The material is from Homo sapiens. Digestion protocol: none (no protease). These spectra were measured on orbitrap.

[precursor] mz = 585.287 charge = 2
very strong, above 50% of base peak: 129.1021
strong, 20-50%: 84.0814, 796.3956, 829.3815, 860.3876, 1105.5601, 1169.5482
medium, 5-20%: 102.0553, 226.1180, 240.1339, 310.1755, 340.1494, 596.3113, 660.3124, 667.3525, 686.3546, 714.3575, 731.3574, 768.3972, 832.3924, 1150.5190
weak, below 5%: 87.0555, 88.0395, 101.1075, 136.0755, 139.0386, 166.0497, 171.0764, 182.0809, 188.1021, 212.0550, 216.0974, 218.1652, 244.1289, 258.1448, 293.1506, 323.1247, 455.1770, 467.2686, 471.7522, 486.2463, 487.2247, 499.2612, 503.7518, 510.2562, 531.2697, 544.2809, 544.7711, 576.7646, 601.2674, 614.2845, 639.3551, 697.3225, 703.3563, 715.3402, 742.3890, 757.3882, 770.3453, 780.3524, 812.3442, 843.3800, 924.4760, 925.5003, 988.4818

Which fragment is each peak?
{"182.0809": "y_1 +Y", "310.1755": "y_2 +K", "510.2562": "y_4 +AE", "531.2697": "b_4", "660.3124": "b_5 +E", "860.3876": "b_7 +AE", "988.4818": "b_8 +K", "293.1506": "y_2-NH3", "467.2686": "b_4-CH4SO", "596.3113": "b_5-CH4SO", "667.3525": "b_6-CH4SO", "796.3956": "b_7-CH4SO", "832.3924": "a_7", "576.7646": "precursor-NH3^2", "84.0814": "immonium K-NH3", "101.1075": "immonium K", "102.0553": "immonium E", "136.0755": "immonium Y"}

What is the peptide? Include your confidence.
1) RM(ox)VQEAEKY - confident, 99%

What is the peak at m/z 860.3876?
m/z 860.3876, ion b_7, the first 7 residues (RMVQEAE), charge 1+.

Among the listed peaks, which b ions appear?
b4, b5, b7 and b8.

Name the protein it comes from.
Heat shock cognate 71 kDa protein (HSPA8, P11142), residues 517 to 525 (other genes whose proteins hold it: 1).

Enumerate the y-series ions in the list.
y1, y2 and y4.